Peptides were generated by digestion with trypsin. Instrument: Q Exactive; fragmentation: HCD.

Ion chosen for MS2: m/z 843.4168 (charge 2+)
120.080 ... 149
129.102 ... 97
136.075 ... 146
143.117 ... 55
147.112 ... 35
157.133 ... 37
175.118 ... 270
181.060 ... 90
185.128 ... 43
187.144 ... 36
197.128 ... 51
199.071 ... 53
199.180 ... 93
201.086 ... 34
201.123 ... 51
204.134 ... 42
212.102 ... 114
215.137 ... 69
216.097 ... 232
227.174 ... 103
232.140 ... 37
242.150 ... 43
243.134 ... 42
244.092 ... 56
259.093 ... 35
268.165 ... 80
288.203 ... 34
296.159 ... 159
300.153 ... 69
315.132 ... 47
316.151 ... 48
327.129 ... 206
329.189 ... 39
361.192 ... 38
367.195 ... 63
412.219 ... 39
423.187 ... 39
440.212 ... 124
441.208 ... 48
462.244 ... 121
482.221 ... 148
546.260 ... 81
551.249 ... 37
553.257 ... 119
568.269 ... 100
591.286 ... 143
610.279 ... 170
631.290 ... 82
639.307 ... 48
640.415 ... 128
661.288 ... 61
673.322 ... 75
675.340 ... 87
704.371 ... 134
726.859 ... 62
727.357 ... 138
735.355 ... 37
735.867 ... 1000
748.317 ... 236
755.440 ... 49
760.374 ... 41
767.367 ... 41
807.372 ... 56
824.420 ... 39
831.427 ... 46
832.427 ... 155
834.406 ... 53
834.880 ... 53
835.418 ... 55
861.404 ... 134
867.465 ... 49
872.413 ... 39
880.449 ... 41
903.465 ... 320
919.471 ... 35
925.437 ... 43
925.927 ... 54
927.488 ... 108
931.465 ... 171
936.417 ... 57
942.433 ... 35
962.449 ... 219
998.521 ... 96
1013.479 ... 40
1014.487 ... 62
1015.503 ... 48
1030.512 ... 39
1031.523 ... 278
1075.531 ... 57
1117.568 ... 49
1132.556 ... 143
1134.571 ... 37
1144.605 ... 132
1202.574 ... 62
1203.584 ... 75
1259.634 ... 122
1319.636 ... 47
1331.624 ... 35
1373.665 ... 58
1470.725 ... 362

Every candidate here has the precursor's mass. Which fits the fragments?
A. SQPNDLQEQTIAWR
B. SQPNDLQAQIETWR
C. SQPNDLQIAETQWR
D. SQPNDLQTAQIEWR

Candidate B: SQPNDLQAQIETWR.

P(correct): 0.99
Assignments: 175.118 = y(1); 199.071 = b(2)-NH3; 216.097 = b(2); 327.129 = int. PND; 440.212 = int. PNDL; 462.244 = y(3); 568.269 = int. PNDLQ; 591.286 = y(4); 639.307 = int. PNDLQA; 704.371 = y(5); 726.859 = y(12)-H2O(2+); 727.357 = y(12)-NH3(2+); 735.867 = y(12)(2+); 832.427 = y(6); 834.406 = prec-H2O(2+); 903.465 = y(7); 1014.487 = y(8)-NH3; 1031.523 = y(8); 1144.605 = y(9); 1259.634 = y(10); 1373.665 = y(11); 1470.725 = y(12)